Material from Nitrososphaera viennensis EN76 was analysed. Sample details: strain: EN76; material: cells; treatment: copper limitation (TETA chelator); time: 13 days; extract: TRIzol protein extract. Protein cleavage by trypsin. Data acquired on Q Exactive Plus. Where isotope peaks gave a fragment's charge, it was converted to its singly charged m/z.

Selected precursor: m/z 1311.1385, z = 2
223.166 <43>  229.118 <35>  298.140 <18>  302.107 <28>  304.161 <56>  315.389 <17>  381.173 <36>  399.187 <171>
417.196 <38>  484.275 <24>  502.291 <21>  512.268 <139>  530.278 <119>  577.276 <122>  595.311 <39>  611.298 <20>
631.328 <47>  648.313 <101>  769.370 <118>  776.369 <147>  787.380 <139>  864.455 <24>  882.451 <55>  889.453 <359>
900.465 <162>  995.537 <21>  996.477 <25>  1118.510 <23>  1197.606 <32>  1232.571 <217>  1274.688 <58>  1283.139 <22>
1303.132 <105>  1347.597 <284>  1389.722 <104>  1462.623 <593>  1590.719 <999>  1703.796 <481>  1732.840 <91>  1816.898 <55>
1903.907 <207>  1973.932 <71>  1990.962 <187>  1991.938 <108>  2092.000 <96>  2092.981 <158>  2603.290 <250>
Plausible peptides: {"DLSTLTSSLIKDDNNDIQAC(+57.02)LER": 0.99}
Explained intensity: 82%; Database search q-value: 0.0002; Measured neutral mass: 2620.262 Da
Peak annotations:
- 229.118: b(2)
- 298.140: b(3)-H2O
- 304.161: y(2)
- 399.187: b(4)-H2O
- 417.196: b(4)
- 512.268: b(5)-H2O
- 530.278: b(5)
- 577.276: y(4)
- 631.328: b(6)
- 648.313: y(5)
- 776.369: y(6)
- 787.380: b(8)-H2O
- 889.453: y(7)
- 900.465: b(9)-H2O
- 1118.510: y(9)
- 1232.571: y(10)
- 1274.688: b(12)
- 1347.597: y(11)
- 1389.722: b(13)
- 1462.623: y(12)
- 1590.719: y(13)
- 1703.796: y(14)
- 1732.840: b(16)
- 1816.898: y(15)
- 1903.907: y(16)
- 1973.932: b(18)
- 1990.962: y(17)
- 2092.000: y(18)